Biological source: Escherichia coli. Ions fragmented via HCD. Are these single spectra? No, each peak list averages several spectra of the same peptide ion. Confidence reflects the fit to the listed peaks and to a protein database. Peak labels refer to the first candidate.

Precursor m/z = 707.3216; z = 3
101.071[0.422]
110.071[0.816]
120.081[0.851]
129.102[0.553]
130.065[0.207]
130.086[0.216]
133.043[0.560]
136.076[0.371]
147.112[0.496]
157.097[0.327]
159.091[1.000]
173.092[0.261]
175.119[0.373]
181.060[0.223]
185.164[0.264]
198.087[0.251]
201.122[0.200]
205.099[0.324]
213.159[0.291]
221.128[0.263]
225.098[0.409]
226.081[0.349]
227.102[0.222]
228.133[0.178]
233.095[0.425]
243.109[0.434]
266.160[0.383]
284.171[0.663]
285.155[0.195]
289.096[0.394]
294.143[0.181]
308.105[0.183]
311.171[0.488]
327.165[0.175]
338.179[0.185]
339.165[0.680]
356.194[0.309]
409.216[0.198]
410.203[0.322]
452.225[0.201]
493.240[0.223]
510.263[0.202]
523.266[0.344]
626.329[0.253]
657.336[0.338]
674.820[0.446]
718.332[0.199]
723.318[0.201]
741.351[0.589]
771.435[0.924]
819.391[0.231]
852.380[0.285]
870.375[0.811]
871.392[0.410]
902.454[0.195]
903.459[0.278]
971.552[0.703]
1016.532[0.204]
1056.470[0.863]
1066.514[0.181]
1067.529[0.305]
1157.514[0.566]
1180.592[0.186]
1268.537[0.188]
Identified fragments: 147.112 (y1) | 284.171 (y2) | 626.329 (y5) | 741.351 (y6) | 870.375 (y7) | 1056.470 (y8) | 1157.514 (y9) | 723.318 (y11++) | 243.109 (b2) | 356.194 (b3) | 129.102 (y1-H2O) | 130.086 (y1-NH3) | 266.160 (y2-H2O) | 852.380 (y7-H2O) | 1268.537 (y10-NH3) | 225.098 (b2-H2O) | 226.081 (b2-NH3) | 338.179 (b3-H2O) | 339.165 (b3-NH3) | 409.216 (b4-H2O) | 410.203 (b4-NH3) | 510.263 (b5-H2O) | 657.336 (b6-H2O) | 101.071 (a1) | 173.092 (int AT) | 228.133 (int NL) | 289.096 (int C(cam)Q) | 308.105 (int FC(cam)) | 110.071 (Imm-H) | 120.081 (Imm-F) | 133.043 (Imm-C(cam)) | 159.091 (Imm-W) | 871.392 (y7 iso1)
Suggested sequence: QNLATFC(cam)QTWD(me)DENVHK
Assignment confidence: fairly confident
Not ruled out: none close
Modifications: carbamidomethylation on C7 and methylation on D11
Formula: C91H134N26O31S
Calculated monoisotopic mass: 2118.9429 Da
Matched intensity: 61%
Order not fixed by the main ion series: Q1-N2, A4-F6, C7-Q8, E13-V15